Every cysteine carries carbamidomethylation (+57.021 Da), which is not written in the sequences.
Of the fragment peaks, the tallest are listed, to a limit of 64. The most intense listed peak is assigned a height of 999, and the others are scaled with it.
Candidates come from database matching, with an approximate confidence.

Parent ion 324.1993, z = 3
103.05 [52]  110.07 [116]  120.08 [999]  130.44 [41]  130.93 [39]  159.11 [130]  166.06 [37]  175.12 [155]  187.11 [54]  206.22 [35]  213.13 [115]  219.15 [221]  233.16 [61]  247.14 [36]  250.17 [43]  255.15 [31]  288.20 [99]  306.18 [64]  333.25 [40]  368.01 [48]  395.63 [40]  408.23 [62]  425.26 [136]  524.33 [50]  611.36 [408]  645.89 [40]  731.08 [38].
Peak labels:
y1 +R 175.12
y2 +L 288.20
y3 +H 425.26
y3 2+ 213.13
y4 +V 524.33
y5 +S 611.36
y5 2+ 306.18
y3-NH3 408.23
a2 233.16
internal VS-CO 159.11
internal VS 187.11
internal FV-CO 219.15
internal FV 247.14
imm(H) 110.07
imm(F) 120.08
Leading candidate: LFVSVHLR
How sure: very strong, 99%
Modifications: none | Chemical formula: C46H75N13O10 | Calculated mass: 969.5760 Da | Precursor error: +0.1 ppm | Explained intensity: 85% | Organism: Homo sapiens

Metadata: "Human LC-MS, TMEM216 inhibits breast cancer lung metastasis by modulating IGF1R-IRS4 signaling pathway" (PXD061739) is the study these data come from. Biological source: Homo sapiens. Anti-Flag affinity purification from Flag-TMEM216 293FT cell extracts, SDS-PAGE with Coomassie staining, band excision, trypsin digestion, nanoLC-MS/MS on Q Exactive, MASCOT search. Sample details: strain: 293FT; material: cells; genotype: Flag-TMEM216 expression; treatment: Flag pull-down, bait TMEM216; extract: anti-Flag affinity eluate, SDS-PAGE gel band. Protein digestion was performed with trypsin. Mass spectrometer: Q Exactive. Fragmentation method: HCD.